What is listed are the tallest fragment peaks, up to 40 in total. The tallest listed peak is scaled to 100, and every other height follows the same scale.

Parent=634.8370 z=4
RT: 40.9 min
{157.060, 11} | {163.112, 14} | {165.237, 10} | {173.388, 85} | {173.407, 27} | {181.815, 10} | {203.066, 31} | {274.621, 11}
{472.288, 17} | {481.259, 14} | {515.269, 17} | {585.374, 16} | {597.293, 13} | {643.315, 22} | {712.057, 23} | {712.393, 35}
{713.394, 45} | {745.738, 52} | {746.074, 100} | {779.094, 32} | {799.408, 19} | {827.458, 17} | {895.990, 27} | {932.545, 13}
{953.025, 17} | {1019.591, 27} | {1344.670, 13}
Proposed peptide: SDVTMVLHLDPATHSAYLLSLPR (90%)
Elemental formula: C113H182N30O34S
Intensity explained: 56%
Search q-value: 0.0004
From protein: Putative transcriptional regulator YvhJ (yvhJ, A0A0D8FXJ1)
Neutral mass: 2535.319 Da
Order taken from the database: S1-D2, M5-L7, L9-D10, P11-H14, S15-L18, S20-R23
Fragment matches:
472.29,y4
585.37,y5
1019.59,y9
713.39,y13 2+
827.46,y15 2+
895.99,y16 2+
712.06,y19 3+
745.74,y20 3+
203.07,b2
481.26,int. MVLH
712.39,y19 3+ isotope
746.07,y20 3+ isotope

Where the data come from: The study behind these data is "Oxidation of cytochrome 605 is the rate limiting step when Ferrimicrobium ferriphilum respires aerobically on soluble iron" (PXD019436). The sample was sourced from Ferrimicrobium acidiphilum DSM 19497. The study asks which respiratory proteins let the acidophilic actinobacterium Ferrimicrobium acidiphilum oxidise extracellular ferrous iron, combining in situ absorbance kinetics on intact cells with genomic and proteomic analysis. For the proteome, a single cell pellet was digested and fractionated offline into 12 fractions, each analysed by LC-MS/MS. The sample: run type: fraction series; strain: DSM 19497; material: cells; fraction: basic reverse phase fraction 04. The protein sample was treated with trypsin for digestion. Note that the data were acquired on Orbitrap Fusion with HCD fragmentation.